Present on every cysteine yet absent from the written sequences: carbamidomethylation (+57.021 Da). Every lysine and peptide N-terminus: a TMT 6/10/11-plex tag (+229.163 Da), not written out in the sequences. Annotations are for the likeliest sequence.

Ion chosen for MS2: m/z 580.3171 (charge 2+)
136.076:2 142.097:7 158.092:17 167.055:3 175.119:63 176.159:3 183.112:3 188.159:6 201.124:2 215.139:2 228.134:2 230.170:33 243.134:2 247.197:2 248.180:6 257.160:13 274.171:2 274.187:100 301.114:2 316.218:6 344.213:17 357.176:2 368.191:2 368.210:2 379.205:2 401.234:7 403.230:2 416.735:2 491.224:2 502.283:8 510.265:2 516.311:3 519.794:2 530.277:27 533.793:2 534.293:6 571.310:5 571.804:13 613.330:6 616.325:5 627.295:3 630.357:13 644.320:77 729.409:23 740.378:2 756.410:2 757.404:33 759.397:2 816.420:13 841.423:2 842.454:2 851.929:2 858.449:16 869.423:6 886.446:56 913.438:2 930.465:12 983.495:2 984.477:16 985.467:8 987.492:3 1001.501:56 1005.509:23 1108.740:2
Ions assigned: 158.092 -> y1-NH3, 175.119 -> y1, 215.139 -> int LE-CO, 228.134 -> int NL, 230.170 -> whole tag, 243.134 -> int LE, 257.160 -> y2-NH3, 274.187 -> y2, 301.114 -> int GEN, 316.218 -> a1, 344.213 -> b1, 357.176 -> int ENL, 401.234 -> b2, 403.230 -> y3, 502.283 -> a3, 516.311 -> y4, 530.277 -> b3, 571.310 -> p-H2O++, 571.804 -> p-NH3++, 613.330 -> y5-NH3, 616.325 -> a4, 627.295 -> b4-NH3, 630.357 -> y5, 644.320 -> b4, 729.409 -> a5, 740.378 -> b5-NH3, 757.404 -> b5, 759.397 -> y6, 816.420 -> y7, 858.449 -> a6, 869.423 -> b6-NH3, 886.446 -> b6
Suggested sequence: NGENLEVR
Certainty: near certain, 99%
Modified residues: only the fixed ones
Molecular formula: C45[13C]4H83N14[15N]O17
Monoisotopic mass: 1158.6196 Da
Share of listed intensity explained: 76%
Backbone bonds with an ion: 7 of 7
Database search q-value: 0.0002
Protein's organism: Homo sapiens
Neutral mass: 1158.620 Da

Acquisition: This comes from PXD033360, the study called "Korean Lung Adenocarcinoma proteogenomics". Sample origin: Homo sapiens. Sample details: material: lung tissue; clinical group: never-smoker lung adenocarcinoma without EGFR or ALK alteration; extract: tryptic peptides, high-pH reversed-phase fraction, global proteome; fraction: 10. Digestion enzyme: trypsin. For these measurements the instrument was Q Exactive and fragmentation was done by HCD.